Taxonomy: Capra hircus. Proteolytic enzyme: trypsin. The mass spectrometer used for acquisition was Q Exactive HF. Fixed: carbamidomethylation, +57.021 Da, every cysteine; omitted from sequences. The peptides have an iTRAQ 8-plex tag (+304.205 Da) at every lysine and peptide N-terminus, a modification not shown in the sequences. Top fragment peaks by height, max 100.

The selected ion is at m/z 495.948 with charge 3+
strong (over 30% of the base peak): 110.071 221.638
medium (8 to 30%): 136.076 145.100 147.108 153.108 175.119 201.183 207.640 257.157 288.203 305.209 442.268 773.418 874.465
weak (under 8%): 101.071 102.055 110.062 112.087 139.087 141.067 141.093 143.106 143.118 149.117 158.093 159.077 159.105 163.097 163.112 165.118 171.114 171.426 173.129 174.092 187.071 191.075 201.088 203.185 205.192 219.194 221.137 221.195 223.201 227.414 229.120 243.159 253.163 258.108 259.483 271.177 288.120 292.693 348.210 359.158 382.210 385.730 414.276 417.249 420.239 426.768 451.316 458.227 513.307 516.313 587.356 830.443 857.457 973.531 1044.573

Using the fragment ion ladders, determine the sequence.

At charge 3+, a precursor m/z of 495.948 gives a neutral mass of 1484.822 Da.

Stepping through the y ions from the C-terminus, beginning from water plus a proton (19.018):
y1 175.119: +156.101 = R
y2 288.203: +113.084 = L/I
y3 417.249: +129.046 = E
y4 516.313: +99.064 = V
y5 587.356: +71.043 = A
y ion 773.418: +186.062 = perhaps W, or A + D, or E + G (order unknown)
y ion 874.465: +101.047 = T
y ion 973.531: +99.066 = V
y ion 1044.573: +71.042 = A
Going from the last y ion to the whole peptide (MH+): 441.26 = H with the terminal +304.21

b ions read from the N-terminal end; the starting point is a proton (1.007):
b1 442.268: +441.261 = H with the terminal +304.21
b2 513.307: +71.039 = A

Sequence with mass gaps: HAVT<gap 186.062>AVELR. L is written for L/I.

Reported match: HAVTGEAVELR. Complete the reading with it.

Gap 186.062 -> GE (186.064)
The whole peptide comes to 1484.825 Da, against 1484.822 measured.

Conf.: almost certain
Peak assignments: 102.055 -> E immonium | 110.071 -> H immonium | 112.087 -> R-NH3 immonium | 141.067 -> internal-TG-H2O | 143.118 -> internal-AV-CO | 158.093 -> y1-NH3 | 159.077 -> internal-TG | 171.114 -> internal-AV | 175.119 -> y1 | 187.071 -> internal-GE | 201.088 -> internal-EA | 221.638 -> b1++ | 229.120 -> internal-VE | 257.157 -> b2++ | 258.108 -> internal-GEA | 271.177 -> y2-NH3 | 288.120 -> internal-TGE | 288.203 -> y2 | 348.210 -> b4-H2O++ | 359.158 -> internal-TGEA | 385.730 -> b5++ | 414.276 -> a1 | 417.249 -> y3 | 442.268 -> b1 | 513.307 -> b2 | 516.313 -> y4 | 587.356 -> y5 | 773.418 -> y7 | 874.465 -> y8 | 973.531 -> y9 | 1044.573 -> y10